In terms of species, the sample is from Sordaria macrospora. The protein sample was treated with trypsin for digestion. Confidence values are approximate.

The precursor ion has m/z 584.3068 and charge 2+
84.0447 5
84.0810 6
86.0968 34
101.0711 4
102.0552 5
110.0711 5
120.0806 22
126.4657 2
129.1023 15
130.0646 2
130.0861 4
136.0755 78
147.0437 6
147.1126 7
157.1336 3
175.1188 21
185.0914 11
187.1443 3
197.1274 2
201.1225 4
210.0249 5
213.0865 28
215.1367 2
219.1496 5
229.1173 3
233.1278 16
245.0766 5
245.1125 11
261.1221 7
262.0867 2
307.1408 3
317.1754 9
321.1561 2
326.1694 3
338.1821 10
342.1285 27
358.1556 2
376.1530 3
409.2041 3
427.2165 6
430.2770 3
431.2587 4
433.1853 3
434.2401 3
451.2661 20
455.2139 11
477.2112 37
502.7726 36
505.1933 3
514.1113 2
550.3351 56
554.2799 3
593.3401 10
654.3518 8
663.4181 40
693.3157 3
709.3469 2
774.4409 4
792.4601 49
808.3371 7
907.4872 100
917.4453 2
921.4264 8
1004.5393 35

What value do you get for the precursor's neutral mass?
Using (m/z − 1.00728) × 2, the mass is 1166.599 Da.

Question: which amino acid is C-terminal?
Arginine, written R.

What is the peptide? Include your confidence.
1) YPDEIVLYR, secure, 99%

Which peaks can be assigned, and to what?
{"84.04": "imm. E-H2O", "86.10": "imm. L/I", "102.06": "imm. E", "136.08": "imm. Y", "175.12": "y1", "185.09": "int PD-CO", "213.09": "int PD", "233.13": "a2", "245.08": "int DE", "261.12": "b2", "321.16": "y2-NH3", "338.18": "y2", "342.13": "int PDE", "376.15": "b3", "434.24": "y3-NH3", "451.27": "y3", "455.21": "int PDEI", "502.77": "y8++", "505.19": "b4", "550.34": "y4", "554.28": "int PDEIV", "663.42": "y5", "792.46": "y6", "907.49": "y7", "1004.54": "y8"}

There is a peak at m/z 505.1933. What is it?
That peak, m/z 505.1933, is b4: the first 4 residues (YPDE), charge 1+.

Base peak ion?
Peak m/z 907.4872 -> y7: the last 7 residues (DEIVLYR), charge 1+.